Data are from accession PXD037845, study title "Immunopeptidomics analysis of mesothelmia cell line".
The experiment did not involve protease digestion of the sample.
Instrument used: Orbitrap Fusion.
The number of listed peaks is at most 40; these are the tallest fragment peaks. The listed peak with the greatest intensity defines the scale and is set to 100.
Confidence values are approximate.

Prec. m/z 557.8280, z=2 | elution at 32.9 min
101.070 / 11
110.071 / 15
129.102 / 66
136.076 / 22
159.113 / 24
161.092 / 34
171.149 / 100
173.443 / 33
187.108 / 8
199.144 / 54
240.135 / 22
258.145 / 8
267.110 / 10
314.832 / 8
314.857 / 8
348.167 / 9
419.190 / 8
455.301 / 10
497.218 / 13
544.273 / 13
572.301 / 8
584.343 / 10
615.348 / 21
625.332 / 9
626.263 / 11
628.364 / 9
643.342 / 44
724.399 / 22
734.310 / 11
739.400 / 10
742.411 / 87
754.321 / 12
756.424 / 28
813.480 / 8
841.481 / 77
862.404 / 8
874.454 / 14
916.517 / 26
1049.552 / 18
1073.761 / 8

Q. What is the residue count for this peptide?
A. Its length is 11 residues.

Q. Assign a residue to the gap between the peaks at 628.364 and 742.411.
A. The gap equals 114.047 and corresponds to asparagine (N), which has a residue mass of 114.043.

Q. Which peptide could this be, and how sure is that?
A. VVATEKNVIAA
Estimated probability: 0.95
Competing matches: -

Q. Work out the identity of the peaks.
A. a2 (171.149), b7 (742.411), b8 (841.481), b2 (199.144), y2 (161.092), y9 (916.517), internal-EK-18 (240.135), b7-18 (724.399), internal-KNVI (455.301), b6 (628.364), a8 (813.480), internal-EK (258.145)

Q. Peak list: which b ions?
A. b2, b6, b7 and b8.